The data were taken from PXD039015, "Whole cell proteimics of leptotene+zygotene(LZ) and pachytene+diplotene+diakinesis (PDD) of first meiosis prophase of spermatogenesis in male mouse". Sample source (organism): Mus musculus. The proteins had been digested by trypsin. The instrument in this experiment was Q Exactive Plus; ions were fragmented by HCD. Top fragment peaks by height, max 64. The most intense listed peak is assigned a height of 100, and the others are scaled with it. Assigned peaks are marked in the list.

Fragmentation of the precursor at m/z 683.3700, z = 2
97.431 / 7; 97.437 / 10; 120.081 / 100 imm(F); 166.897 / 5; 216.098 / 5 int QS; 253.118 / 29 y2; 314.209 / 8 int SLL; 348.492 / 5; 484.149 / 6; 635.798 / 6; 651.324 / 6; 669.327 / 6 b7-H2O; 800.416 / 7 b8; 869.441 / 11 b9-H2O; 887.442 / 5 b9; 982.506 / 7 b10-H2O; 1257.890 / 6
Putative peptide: DGVQSSLLSLLFS - 90%
Modified residues: none
Molecular formula: C61H100N14O21
Precursor error: +4.9 ppm
Matched intensity: 78%
Bonds covered: 3 of 12